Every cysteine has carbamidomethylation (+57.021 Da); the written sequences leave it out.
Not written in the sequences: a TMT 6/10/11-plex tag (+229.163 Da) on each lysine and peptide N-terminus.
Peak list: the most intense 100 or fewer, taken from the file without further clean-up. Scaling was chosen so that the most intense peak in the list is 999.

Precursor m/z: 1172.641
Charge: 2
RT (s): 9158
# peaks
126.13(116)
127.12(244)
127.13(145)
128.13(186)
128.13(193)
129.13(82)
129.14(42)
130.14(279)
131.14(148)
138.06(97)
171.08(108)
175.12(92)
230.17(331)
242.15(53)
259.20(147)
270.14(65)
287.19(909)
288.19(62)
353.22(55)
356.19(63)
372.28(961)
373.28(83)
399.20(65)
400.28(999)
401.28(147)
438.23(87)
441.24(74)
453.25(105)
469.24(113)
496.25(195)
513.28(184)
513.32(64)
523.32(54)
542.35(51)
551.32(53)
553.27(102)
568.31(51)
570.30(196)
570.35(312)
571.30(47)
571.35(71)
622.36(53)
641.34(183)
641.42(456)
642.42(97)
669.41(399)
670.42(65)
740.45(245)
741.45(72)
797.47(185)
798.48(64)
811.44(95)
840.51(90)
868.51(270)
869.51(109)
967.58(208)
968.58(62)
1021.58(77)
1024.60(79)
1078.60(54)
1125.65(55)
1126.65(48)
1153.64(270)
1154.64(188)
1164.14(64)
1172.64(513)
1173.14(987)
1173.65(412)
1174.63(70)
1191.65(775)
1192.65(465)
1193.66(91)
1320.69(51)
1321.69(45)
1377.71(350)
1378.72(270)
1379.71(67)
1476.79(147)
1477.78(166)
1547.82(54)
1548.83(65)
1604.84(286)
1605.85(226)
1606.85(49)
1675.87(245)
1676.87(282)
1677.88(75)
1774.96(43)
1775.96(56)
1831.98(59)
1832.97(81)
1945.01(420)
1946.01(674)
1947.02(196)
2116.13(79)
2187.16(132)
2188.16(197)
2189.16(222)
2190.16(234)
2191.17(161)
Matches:
1. GLP(ox)GVAGAVGEP(ox)GPLGIAGPP(ox)GAR (90%)
Molecular formula: C100[13C]4H171N28[15N]O32 | Intensity explained: 91% | Bond coverage: 18 of 23 | Protein match: Collagen alpha-2(I) chain (COL1A2, P08123) | Location: 883-906 | Protein's organism: Homo sapiens
Annotated peaks: 126.13 tag reporter, 127.12 tag reporter, 127.13 tag reporter, 128.13 tag reporter, 128.13 tag reporter, 129.13 tag reporter, 129.14 tag reporter, 130.14 tag reporter, 131.14 tag reporter, 171.08 internal P(ox)G, 175.12 y1, 230.17 cleaved tag, 242.15 internal GIA, 259.20 a1, 270.14 internal P(ox)GV, 287.19 b1, 288.19 b1 iso1, 372.28 a2, 373.28 a2 iso1, 399.20 y4-NH3, 400.28 b2, 401.28 b2 iso1, 438.23 internal P(ox)GPLG, 469.24 internal P(ox)GVAGA, 496.25 y5-NH3, 513.28 y5, 513.32 b3, 542.35 a4, 551.32 internal P(ox)GPLGI, 553.27 y6-NH3, 570.30 y6, 570.35 b4, 571.30 y6 iso1, 571.35 b4 iso1, 641.34 y7, 641.42 a5, 642.42 a5 iso1, 669.41 b5, 670.42 b5 iso1, 740.45 b6, 741.45 b6 iso1, 797.47 b7, 798.48 b7 iso1, 811.44 y9, 840.51 a8, 868.51 b8, 869.51 b8 iso1, 967.58 b9, 968.58 b9 iso1, 1021.58 y11, 1024.60 b10, 1078.60 y12, 1125.65 a11, 1126.65 a11 iso1, 1153.64 b11, 1154.64 b11 iso1, 1164.14 precursor-NH3 2+, 1172.64 precursor 2+, 1173.14 precursor 2+ iso1, 1173.65 precursor 2+ iso2, 1174.63 y13-NH3, 1191.65 y13, 1192.65 y13 iso1, 1193.66 y13 iso2, 1320.69 y14, 1321.69 y14 iso1, 1377.71 y15, 1378.72 y15 iso1, 1379.71 y15 iso2, 1476.79 y16, 1477.78 y16 iso1, 1547.82 y17, 1548.83 y17 iso1, 1604.84 y18, 1605.85 y18 iso1, 1606.85 y18 iso2, 1675.87 y19, 1676.87 y19 iso1, 1677.88 y19 iso2, 1945.01 y22, 1946.01 y22 iso1, 1947.02 y22 iso2

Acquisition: Species: Homo sapiens. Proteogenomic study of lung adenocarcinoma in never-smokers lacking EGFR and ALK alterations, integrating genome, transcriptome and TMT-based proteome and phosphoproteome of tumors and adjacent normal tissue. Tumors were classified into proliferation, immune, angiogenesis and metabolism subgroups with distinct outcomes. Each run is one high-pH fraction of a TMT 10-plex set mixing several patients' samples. Recorded for this sample: material: lung tissue; clinical group: never-smoker lung adenocarcinoma without EGFR or ALK alteration; extract: tryptic peptides, high-pH reversed-phase fraction, global proteome; fraction: 24. The proteins had been digested by trypsin. Spectra were acquired by HCD fragmentation; the instrument was Q Exactive.